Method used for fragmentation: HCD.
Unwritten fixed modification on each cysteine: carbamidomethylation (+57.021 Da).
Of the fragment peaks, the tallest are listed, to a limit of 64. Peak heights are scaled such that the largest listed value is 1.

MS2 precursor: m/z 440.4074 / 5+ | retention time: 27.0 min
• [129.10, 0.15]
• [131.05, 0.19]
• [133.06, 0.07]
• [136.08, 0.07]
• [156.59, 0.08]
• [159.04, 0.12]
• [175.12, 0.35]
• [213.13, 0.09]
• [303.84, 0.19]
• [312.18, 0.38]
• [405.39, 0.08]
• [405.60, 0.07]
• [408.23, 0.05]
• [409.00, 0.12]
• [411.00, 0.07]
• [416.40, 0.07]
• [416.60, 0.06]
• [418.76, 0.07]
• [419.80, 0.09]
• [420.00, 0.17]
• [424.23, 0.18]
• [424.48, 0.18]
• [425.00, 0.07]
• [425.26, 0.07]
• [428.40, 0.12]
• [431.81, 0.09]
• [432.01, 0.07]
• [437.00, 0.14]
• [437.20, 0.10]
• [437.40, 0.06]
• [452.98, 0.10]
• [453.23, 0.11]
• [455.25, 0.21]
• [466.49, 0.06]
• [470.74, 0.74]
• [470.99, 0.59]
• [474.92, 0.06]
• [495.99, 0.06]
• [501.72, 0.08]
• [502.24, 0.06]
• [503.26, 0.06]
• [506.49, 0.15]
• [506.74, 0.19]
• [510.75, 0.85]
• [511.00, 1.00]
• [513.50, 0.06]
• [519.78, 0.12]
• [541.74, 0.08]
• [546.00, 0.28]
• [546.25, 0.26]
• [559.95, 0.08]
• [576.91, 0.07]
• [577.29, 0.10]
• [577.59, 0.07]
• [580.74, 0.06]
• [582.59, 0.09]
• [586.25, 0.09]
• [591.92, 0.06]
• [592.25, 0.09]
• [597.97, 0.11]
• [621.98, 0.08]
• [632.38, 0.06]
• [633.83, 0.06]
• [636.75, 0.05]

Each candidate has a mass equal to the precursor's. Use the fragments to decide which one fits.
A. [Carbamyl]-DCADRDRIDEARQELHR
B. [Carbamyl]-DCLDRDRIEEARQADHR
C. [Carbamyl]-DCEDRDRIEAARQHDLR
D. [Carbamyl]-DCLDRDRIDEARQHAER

A.

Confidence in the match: very strong, 99%
Annotation:
  175.12 y1
  312.18 y2
  156.59 y2++
  425.26 y3
  213.13 y3++
  455.25 y7++
  303.84 y7+++
  519.78 y8++
  577.29 y9++
  633.83 y10++
  474.92 y11+++
  159.04 b1
  580.74 b9++
  591.92 b14+++
  636.75 b10-NH3++
  131.05 a1
  437.00 precursor-NH3^5
  437.20 precursor-NH3^5 iso1
  437.40 precursor-NH3^5 iso2
  592.25 b14+++ iso1